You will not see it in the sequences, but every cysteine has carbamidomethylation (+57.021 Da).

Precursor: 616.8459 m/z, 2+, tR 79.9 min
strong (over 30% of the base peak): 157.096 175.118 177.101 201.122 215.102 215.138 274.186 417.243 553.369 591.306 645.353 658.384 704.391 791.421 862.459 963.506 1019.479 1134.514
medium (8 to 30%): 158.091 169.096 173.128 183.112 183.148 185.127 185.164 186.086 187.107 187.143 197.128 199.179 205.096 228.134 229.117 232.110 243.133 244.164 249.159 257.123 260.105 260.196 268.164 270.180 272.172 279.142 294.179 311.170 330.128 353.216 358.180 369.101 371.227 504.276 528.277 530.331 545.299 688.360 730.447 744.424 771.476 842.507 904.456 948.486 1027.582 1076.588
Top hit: GVLTASLSTEVR - almost certain
Precursor mass error: +0.0 ppm | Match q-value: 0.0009 | Stretches of unproven order: G1-V2, T9-E10
Fragment matches: 157.10 -> b2 | 158.09 -> y1-17 | 175.12 -> y1 | 270.18 -> b3 | 274.19 -> y2 | 353.22 -> b4-18 | 371.23 -> b4 | 504.28 -> y4 | 591.31 -> y5 | 704.39 -> y6 | 791.42 -> y7 | 862.46 -> y8 | 963.51 -> y9 | 1076.59 -> y10

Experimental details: Proteins were subjected to digestion with trypsin. Spectra from Q Exactive.